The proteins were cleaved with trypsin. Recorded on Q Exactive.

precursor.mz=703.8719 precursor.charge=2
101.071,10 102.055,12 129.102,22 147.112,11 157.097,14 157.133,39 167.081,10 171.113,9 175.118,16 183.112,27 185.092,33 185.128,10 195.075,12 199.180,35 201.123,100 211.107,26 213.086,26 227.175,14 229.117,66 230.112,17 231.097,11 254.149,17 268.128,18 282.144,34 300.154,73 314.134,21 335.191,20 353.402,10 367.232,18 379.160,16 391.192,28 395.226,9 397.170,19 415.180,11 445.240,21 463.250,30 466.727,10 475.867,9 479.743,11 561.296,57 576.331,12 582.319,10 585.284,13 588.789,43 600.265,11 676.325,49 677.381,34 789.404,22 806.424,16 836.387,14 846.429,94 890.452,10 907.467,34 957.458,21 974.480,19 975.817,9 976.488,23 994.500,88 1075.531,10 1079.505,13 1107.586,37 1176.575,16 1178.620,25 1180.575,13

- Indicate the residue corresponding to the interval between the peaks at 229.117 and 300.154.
  The residue matching the gap of 71.037 is alanine (A), residue mass 71.037.

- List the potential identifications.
  EVAISTETIQTSK (0.99)

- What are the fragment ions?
  - 147.11: y1
- 335.19: y3
- 463.25: y4
- 576.33: y5
- 677.38: y6
- 806.42: y7
- 907.47: y8
- 994.50: y9
- 1107.59: y10
- 1178.62: y11
- 229.12: b2
- 300.15: b3
- 129.10: y1-H2O
- 445.24: y4-H2O
- 789.40: y7-NH3
- 976.49: y9-H2O
- 211.11: b2-H2O
- 282.14: b3-H2O
- 395.23: b4-H2O
- 102.06: a1
- 201.12: a2
- 157.13: internal AI-CO
- 171.11: internal VA
- 185.13: internal AI
- 230.11: internal QT
- 101.07: imm. Q
Probably co-isolated: ETTTQGLDGLSER/2 at m/z 703.84, with y1 175.12, b2 231.10, y3 391.19, y5 561.30, y6 676.33, y8 846.43, y10 1075.53, y11 1176.58